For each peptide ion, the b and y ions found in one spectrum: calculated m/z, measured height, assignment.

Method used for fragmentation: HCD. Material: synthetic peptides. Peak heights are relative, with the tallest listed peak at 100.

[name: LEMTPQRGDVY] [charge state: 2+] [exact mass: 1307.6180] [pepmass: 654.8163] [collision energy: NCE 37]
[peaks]
182.081[18] "y1+"
243.134[72] "b2+"
281.150[4] "y2+"
374.174[4] "b3+"
417.709[5] "y7++"
475.222[2] "b4+"
609.299[8] "y5+"
737.358[7] "y6+"
834.410[100] "y7+"
935.458[25] "y8+"
1028.483[20] "b9+"
1066.499[41] "y9+"
1127.551[2] "b10+"
1195.541[9] "y10+"

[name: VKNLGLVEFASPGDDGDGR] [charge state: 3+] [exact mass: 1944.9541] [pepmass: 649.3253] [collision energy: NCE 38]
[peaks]
175.119[17] "y1+"
228.171[7] "b2+"
232.140[100] "y2+"
342.214[6] "b3+"
347.167[2] "y3+"
394.662[56] "y8++"
404.189[56] "y4+"
438.178[3] "y9++"
512.319[2] "b5+"
519.216[46] "y5+"
625.403[15] "b6+"
634.243[19] "y6+"
691.264[73] "y7+"
724.472[8] "b7+"
788.317[92] "y8+"
853.514[15] "b8+"
875.349[32] "y9+"
946.386[16] "y10+"
1000.583[6] "b9+"
1093.454[6] "y11+"

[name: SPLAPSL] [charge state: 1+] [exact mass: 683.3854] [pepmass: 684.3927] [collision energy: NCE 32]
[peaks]
185.092[33] "b2+"
219.134[12] "y2+"
298.176[75] "b3+"
316.187[100] "y3+"
369.213[64] "b4+"
387.224[20] "y4+"
466.266[3] "b5+"
553.298[3] "b6+"
597.361[3] "y6+"

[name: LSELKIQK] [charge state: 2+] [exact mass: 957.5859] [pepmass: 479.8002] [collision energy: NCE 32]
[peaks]
147.113[19] "y1+"
201.123[27] "b2+"
275.171[11] "y2+"
315.221[4] "y5++"
330.166[18] "b3+"
379.742[5] "y6++"
388.255[26] "y3+"
423.258[70] "y7++"
443.250[5] "b4+"
516.350[28] "y4+"
571.345[23] "b5+"
629.434[42] "y5+"
684.429[8] "b6+"
758.477[54] "y6+"
812.488[5] "b7+"
845.509[100] "y7+"

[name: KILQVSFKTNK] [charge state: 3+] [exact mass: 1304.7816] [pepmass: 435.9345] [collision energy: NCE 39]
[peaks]
147.113[52] "y1+"
242.186[14] "b2+"
261.156[52] "y2+"
319.187[5] "y5++"
355.270[33] "b3+"
362.203[100] "y3+"
483.329[14] "b4+"
490.298[52] "y4+"
582.397[5] "b5+"
637.367[33] "y5+"
724.399[67] "y6+"
823.467[38] "y7+"
951.526[10] "y8+"

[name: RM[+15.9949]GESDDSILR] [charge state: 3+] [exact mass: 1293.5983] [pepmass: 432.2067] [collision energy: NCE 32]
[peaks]
152.576[1] "b2++"
175.119[56] "y1+"
201.147[2] "y3++"
244.663[1] "y4++"
245.608[5] "b4++"
288.203[100] "y2+"
289.124[2] "b5++"
304.144[14] "b2+"
361.165[30] "b3+"
401.287[56] "y3+"
447.667[1] "b8++"
488.319[91] "y4+"
490.208[48] "b4+"
577.240[20] "b5+"
603.346[59] "y5+"
692.267[21] "b6+"
718.373[16] "y6+"
805.405[10] "y7+"
807.294[14] "b7+"
894.326[5] "b8+"

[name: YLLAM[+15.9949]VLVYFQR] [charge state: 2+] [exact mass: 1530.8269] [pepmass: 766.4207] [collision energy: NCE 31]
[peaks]
175.119[15] "y1+"
277.155[100] "b2+"
303.178[9] "y2+"
390.239[22] "b3+"
450.246[24] "y3+"
461.276[8] "b4+"
608.311[8] "b5+"
613.309[61] "y4+"
707.380[8] "b6+"
712.378[55] "y5+"
825.462[74] "y6+"
924.530[52] "y7+"
1071.566[32] "y8+"
1142.603[38] "y9+"
1255.687[26] "y10+"